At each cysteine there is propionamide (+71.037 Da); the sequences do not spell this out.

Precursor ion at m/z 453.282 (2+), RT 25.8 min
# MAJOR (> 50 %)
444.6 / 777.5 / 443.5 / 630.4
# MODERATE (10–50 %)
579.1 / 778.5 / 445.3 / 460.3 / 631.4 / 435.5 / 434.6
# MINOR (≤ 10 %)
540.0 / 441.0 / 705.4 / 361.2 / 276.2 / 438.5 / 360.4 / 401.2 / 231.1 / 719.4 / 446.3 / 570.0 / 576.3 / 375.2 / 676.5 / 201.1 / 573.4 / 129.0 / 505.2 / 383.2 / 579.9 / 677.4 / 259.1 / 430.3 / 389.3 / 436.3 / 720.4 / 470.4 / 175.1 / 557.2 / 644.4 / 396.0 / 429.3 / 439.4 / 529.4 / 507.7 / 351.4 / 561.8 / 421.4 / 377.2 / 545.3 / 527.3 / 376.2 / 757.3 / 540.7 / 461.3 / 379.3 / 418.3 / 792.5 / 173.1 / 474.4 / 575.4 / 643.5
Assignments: {"y1+": 175.1, "b2-NH3+": 259.1, "b2+": 276.2, "y3+": 361.2, "a4+": 418.3, "b4-NH3+": 429.3, "precursor-H2O++": 444.6, "b4+": 446.3, "y4+": 460.3, "y4+ iso1": 461.3, "b5-H2O+": 527.3, "b5+": 545.3, "y5+": 573.4, "y6+": 630.4, "y6+ iso1": 631.4, "b6+": 644.4, "y7+": 777.5, "y7+ iso1": 778.5}
Best match: KFGIVVSR 99%
PTMs: none | Formula: C42H72N12O10 | Calculated mass: 904.5494 Da | Bond coverage: 7 of 7 | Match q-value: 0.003 | Neutral mass: 904.549 Da | Residues whose order the peaks leave open: none

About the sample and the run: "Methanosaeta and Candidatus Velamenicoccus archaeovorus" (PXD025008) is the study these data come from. Sample conditions: run type: fraction series; organism: Methanosaeta and Candidatus Velamenicoccus archaeovorus (enrichment culture); material: cells; medium: methanogenic medium with limonene as carbon source; extract: 10 000 S pellet (10kS cells); fraction: gel slice 10. Digestion of the proteins employed trypsin. Run on LTQ Orbitrap Velos, fragmented with CID. Fragment tolerance: 0.5 m/z.